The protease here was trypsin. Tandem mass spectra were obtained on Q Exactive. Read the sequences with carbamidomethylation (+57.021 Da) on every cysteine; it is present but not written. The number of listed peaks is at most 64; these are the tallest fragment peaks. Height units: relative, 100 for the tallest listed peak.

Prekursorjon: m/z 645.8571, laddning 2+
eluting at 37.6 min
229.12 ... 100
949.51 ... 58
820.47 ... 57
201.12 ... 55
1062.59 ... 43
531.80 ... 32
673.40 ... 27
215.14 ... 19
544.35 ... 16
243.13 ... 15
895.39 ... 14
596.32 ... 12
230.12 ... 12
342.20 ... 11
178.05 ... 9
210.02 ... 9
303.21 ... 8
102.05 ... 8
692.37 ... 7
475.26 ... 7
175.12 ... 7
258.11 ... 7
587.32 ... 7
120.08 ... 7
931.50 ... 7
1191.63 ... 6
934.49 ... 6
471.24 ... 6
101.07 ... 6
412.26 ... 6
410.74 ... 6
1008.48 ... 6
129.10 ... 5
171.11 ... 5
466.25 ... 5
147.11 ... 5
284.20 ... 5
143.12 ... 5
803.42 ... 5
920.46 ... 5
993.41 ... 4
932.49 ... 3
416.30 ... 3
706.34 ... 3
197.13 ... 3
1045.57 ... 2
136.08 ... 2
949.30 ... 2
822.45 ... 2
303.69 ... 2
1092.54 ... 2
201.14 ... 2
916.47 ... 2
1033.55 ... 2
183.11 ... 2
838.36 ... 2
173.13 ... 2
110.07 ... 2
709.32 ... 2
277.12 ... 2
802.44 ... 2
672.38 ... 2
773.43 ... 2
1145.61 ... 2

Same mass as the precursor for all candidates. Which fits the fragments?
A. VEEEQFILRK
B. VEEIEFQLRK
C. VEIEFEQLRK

VEIEFEQLRK (C). Matches (b and y ions) = 8 for A, 12 for B and 16 for C.

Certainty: very strong, 99%
Fragment assignments: y1 = 147.11 | y2 = 303.21 | y3 = 416.30 | y4 = 544.35 | y5 = 673.40 | y6 = 820.47 | y6++ = 410.74 | y7 = 949.51 | y7++ = 475.26 | y8 = 1062.59 | y8++ = 531.80 | y9 = 1191.63 | y9++ = 596.32 | b2 = 229.12 | b3 = 342.20 | b4 = 471.24 | y1-H2O = 129.10 | y7-H2O = 931.50 | y7-NH3 = 932.49 | y7-H2O++ = 466.25 | y8-NH3 = 1045.57 | y9-H2O++ = 587.32 | a2 = 201.12 | internal EI-CO = 215.14 | internal EI = 243.13 | internal EQ = 258.11 | internal EF = 277.12 | immonium Q = 101.07 | immonium E = 102.05 | immonium F = 120.08